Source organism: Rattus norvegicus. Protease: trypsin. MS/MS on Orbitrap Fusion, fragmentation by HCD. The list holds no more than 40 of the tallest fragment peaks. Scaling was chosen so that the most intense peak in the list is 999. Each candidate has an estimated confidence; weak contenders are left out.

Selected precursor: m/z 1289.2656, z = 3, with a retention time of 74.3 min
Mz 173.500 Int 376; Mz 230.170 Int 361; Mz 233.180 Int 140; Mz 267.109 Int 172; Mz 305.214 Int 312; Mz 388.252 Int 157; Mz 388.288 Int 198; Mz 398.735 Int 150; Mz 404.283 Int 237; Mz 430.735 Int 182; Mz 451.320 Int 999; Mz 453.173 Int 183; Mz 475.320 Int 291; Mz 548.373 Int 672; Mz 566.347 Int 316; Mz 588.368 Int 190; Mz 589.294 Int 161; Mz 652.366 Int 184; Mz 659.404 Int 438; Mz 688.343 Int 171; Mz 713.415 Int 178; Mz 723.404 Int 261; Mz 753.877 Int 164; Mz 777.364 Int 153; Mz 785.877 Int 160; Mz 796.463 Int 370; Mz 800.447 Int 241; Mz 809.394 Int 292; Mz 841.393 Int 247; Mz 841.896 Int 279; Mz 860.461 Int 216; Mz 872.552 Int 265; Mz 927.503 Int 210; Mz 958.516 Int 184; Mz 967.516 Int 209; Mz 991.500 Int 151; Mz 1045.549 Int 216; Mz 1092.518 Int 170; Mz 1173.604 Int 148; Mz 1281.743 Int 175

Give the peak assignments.
451.320 -> y1 +K(+304.21) | 566.347 -> y2 +D | 713.415 -> y3 +F | 800.447 -> y4 +S | 958.516 -> y6 +GT | 1045.549 -> y7 +S | 1173.604 -> y8 +Q | 652.366 -> b3 +(+304.21)-M(+15.99)TV | 723.404 -> b4 +A | 860.461 -> b5 +H | 430.735 -> b5^2 | 991.500 -> b6 +M | 589.294 -> b7^2 +W | 777.364 -> b10^2 +FDN | 841.393 -> b11^2 +Q | 588.368 -> b3-CH4SO | 659.404 -> b4-CH4SO | 796.463 -> b5-CH4SO | 927.503 -> b6-CH4SO | 453.173 -> int HEAD | 305.214 -> intact tag | 841.896 -> b11^2+i

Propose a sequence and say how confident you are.
(+304.21)-M(+15.99)TVAHMWFDNQIHEADTTEDQSGTSFDK(+304.21), 99%

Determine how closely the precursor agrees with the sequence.
m/z calculated: 1289.2692. Resulting error: -2.8 ppm.

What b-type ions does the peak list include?
b3, b4, b5, b6, b7, b10 and b11.

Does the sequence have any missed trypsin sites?
Missed cleavages: none.